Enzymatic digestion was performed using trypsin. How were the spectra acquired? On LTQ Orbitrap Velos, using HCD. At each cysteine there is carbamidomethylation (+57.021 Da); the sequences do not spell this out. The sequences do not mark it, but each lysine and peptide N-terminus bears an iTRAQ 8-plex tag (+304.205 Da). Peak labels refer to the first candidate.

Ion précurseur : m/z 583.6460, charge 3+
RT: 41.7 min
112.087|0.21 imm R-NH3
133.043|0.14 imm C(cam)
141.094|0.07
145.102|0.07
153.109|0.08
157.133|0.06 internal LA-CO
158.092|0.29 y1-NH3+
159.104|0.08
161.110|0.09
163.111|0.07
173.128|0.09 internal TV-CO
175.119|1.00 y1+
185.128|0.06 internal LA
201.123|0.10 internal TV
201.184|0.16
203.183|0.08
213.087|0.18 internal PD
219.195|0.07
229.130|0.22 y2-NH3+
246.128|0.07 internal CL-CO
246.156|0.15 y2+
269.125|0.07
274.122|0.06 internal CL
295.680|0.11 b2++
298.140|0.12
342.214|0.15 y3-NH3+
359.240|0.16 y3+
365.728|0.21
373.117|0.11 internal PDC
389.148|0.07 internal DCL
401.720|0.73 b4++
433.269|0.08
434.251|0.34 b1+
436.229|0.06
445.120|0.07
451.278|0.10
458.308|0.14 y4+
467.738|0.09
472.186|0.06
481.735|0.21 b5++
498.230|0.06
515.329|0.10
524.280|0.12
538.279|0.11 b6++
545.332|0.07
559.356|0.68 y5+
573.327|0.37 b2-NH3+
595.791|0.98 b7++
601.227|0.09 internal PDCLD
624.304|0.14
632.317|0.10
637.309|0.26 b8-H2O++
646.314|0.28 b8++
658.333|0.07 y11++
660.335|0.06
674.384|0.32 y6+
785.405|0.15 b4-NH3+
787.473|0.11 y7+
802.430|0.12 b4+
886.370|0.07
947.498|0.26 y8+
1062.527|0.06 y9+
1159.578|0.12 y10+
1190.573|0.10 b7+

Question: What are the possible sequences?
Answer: ERPDCLDTVLAR (99%)

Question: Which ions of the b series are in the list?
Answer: b1, b2, b4, b5, b6, b7 and b8.

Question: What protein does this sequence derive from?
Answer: Vacuolar protein sorting-associated protein 18 homolog (Vps18, F7F0E9, Rattus norvegicus), residues 417 to 428.

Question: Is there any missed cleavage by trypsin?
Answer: Count: 0.